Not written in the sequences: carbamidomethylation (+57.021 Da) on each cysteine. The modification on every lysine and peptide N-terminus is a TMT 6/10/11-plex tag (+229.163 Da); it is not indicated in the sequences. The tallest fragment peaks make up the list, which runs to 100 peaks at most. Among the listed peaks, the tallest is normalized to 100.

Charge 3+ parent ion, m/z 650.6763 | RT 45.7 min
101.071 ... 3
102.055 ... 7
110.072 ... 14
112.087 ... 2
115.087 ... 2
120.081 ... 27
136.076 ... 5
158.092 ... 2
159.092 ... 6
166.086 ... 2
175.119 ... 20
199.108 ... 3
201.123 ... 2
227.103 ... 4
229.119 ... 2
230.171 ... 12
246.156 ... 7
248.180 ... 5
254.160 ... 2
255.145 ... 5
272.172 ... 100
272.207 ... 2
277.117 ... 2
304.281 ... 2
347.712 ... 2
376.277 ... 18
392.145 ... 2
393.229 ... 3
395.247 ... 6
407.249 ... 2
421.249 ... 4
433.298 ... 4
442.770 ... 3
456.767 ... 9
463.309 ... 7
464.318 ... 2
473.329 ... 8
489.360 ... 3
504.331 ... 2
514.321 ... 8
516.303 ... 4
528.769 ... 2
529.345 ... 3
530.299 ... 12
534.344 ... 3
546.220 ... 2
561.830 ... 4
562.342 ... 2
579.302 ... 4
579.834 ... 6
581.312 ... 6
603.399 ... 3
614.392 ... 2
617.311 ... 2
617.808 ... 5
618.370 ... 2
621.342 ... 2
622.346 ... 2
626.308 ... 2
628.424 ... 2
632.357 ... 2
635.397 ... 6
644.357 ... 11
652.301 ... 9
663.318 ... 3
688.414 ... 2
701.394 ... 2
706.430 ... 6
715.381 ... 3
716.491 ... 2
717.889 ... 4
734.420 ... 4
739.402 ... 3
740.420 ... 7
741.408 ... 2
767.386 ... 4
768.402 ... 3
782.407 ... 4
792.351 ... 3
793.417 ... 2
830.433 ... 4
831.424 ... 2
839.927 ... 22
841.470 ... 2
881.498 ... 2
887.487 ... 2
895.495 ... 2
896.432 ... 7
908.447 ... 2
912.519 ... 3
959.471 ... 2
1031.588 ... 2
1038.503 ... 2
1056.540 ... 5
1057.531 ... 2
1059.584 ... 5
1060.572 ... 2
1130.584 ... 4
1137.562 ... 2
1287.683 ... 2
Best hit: RGGPPFAFVEFEDPR (very high)
PTMs: only the fixed ones
Chemical formula: C88[13C]4H133N22[15N]O24
Precursor error: +3.7 ppm
Intensity explained: 51%
Cleavages seen: 10 of 14
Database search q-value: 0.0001
Protein match: Serine/arginine-rich splicing factor 1 (Srsf1, A0A8I6GMR8)
Location: 51-65
Organism: Rattus norvegicus
Stretches of unproven order: R1-P5
Fragment annotation: 272.172 y2, 120.081 immonium F, 839.927 b13^2, 175.119 y1, 530.299 b8^2, 230.171 intact tag, 644.357 b10^2, 456.767 b7^2, 102.055 immonium E, 579.834 b9^2, 1059.584 b8, 255.145 y2-17, 421.249 b6^2, 782.407 b12^2, 717.889 b11^2, 912.519 b7, 663.318 y5, 792.351 y6, 158.092 y1-17, 347.712 b5^2, 112.087 immonium R-17, 201.123 internal-VE-28, 254.160 y2-18, 277.117 internal-EF, 1287.683 b10, 895.495 b7-17, 392.145 internal-FED, 831.424 b13-17^2, 229.119 internal-VE, 1038.503 y8
Likely co-fragmented peptide: YSTWEPEENILDAR [z=3] - 246.156 y2, 581.312 b3, 701.394 y6, 767.386 b4, 830.433 y7, 896.432 b5

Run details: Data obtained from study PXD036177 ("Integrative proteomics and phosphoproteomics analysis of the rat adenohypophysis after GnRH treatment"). The sample analysed here came from Rattus norvegicus. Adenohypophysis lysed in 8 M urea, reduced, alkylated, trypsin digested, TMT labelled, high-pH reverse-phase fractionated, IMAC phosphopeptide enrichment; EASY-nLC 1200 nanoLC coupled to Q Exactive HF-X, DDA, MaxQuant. Conditions of this sample: material: adenohypophysis; multiplexed conditions: negative control and GnRH (gonadorelin) treated. For digestion, trypsin was used. For these spectra the fragmentation method was HCD.